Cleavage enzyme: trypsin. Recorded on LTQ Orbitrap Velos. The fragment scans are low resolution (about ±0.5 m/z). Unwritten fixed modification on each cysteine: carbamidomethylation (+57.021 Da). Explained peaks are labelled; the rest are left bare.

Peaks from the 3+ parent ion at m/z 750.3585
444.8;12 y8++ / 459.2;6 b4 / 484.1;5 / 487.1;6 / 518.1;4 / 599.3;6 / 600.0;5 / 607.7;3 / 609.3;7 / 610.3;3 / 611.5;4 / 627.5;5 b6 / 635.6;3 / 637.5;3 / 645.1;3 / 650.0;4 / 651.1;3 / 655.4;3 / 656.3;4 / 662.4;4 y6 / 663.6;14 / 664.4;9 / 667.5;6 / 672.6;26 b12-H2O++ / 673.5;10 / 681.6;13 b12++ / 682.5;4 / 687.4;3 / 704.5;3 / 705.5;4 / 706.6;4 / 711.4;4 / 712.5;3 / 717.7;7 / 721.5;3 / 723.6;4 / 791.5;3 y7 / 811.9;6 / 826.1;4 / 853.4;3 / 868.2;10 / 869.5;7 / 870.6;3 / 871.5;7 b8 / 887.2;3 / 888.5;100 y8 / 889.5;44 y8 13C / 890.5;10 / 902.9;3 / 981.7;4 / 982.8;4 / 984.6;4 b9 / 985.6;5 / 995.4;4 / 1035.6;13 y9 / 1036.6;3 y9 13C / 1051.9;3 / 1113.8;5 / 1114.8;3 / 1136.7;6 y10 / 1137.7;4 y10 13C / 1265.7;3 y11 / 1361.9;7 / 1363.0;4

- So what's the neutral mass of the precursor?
  That works out to 2248.054 Da: (m/z − 1.00728) × 3.

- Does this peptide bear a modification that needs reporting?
  Negative.

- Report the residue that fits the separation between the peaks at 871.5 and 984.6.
  The gap equals 113.1 and corresponds to leucine or isoleucine (L/I), which has a residue mass of 113.1.

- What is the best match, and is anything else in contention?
  DKNTPAPFIETFPEDEEAAK, probability 0.99

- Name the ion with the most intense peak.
  m/z 888.5 is assigned as y8, that is, the last 8 residues (PEDEEAAK), charge 1+.

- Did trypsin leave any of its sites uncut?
  1 missed: after K2.

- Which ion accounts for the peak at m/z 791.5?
  m/z 791.5: y7, the last 7 residues (EDEEAAK), charge 1+.